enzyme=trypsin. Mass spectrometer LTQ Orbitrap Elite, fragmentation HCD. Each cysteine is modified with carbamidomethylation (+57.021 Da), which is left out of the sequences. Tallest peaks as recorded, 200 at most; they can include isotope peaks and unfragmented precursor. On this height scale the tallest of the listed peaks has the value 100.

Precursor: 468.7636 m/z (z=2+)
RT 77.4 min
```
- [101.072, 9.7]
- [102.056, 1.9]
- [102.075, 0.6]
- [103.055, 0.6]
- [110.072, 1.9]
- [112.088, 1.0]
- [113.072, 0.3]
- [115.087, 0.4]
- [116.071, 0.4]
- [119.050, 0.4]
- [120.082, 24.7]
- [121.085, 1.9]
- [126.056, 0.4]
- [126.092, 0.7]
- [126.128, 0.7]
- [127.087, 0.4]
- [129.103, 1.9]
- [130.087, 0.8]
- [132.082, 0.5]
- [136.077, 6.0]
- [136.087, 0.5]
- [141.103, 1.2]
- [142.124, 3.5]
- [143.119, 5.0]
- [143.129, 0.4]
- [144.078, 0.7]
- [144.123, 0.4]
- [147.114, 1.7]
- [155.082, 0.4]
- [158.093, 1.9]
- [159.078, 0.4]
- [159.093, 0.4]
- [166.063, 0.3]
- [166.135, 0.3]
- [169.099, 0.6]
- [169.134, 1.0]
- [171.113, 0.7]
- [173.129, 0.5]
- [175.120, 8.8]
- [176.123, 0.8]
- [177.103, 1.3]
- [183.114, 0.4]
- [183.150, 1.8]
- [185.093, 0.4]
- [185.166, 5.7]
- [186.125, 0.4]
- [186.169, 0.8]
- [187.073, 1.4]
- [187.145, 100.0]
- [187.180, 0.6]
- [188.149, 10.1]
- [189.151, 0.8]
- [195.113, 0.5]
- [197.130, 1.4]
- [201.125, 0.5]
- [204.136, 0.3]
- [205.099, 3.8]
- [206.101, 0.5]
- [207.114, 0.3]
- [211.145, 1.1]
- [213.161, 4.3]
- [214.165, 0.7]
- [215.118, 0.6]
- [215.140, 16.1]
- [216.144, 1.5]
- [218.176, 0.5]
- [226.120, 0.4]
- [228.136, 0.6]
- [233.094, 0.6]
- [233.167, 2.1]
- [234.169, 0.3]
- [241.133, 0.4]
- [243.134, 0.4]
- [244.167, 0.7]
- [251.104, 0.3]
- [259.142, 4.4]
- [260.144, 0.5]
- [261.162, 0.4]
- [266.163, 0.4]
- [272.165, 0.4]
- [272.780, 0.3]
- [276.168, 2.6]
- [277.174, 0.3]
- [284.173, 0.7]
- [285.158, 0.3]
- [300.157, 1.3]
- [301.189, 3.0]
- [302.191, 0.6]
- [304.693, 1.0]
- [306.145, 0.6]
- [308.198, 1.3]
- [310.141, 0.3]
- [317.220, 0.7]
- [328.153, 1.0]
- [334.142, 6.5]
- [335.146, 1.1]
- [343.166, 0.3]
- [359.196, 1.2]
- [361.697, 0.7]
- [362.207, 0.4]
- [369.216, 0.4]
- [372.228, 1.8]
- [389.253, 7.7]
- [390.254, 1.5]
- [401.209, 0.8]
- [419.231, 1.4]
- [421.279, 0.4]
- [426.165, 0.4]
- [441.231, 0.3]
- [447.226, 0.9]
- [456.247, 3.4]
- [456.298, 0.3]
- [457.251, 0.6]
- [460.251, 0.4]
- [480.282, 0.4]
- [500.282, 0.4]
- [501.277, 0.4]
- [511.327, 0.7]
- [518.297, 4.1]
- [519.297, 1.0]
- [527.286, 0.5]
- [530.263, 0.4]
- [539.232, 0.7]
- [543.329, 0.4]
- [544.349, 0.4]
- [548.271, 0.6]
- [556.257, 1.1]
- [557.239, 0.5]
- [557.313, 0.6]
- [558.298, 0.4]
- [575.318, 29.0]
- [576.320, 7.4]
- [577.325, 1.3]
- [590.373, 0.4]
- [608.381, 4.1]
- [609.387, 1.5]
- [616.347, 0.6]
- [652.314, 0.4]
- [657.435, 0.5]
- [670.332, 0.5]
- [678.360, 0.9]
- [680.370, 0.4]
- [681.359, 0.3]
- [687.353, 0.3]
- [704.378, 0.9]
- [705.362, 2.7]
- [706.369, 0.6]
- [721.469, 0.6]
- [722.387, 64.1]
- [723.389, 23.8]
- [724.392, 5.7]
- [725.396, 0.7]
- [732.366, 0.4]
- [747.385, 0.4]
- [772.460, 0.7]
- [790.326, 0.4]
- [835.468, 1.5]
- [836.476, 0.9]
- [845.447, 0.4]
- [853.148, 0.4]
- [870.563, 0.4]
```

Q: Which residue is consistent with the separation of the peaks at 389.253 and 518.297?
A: The step is 129.044; glutamate (E) has residue mass 129.043 and matches it.

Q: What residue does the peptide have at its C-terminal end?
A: The residue is arginine (R).

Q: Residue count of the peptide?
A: Length: 8 residues.

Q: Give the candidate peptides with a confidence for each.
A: TLFGEITR - confident

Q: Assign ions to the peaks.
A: imm. E (102.056); imm. R-NH3 (112.088); imm. F (120.082); imm. F M+1 (121.085); y1-NH3 (158.093); int(GE-CO) (159.078); y1 (175.120); y1 M+1 (176.123); int(FG-CO) (177.103); int(GE) (187.073); a2 (187.145); a2 M+1 (188.149); a2 M+2 (189.151); b2-H2O (197.130); int(FG) (205.099); int(FG) M+1 (206.101); b2 (215.140); b2 M+1 (216.144); int(LF-CO) (233.167); int(LF-CO) M+1 (234.169); int(EI) (243.134); y2-NH3 (259.142); y2-NH3 M+1 (260.144); int(LF) (261.162); y2 (276.168); y2 M+1 (277.174); int(GEI) (300.157); int(FGE) (334.142); int(FGE) M+1 (335.146); y6²⁺ (361.697); b3 (362.207); y3-NH3 (372.228); y3 (389.253); y3 M+1 (390.254); int(GEIT) (401.209); b4 (419.231); int(LFGE) (447.226); precursor-NH3²⁺ (460.251); y4-H2O (500.282); y4 (518.297); y4 M+1 (519.297); b5-H2O (530.263); b5 (548.271); y5-H2O (557.313); y5 (575.318); y5 M+1 (576.320); y5 M+2 (577.325); y6-H2O (704.378); y6-NH3 (705.362); y6-NH3 M+1 (706.369); y6 (722.387); y6 M+1 (723.389); y6 M+2 (724.392); y6 M+3 (725.396); y7 (835.468); y7 M+1 (836.476)
Apparently also in the isolation window: YDINIGIK, 2+, precursor 468.27. Ions: y1 (147.114); y3 (317.220); y5 (544.349); y6 (657.435); y7 (772.460)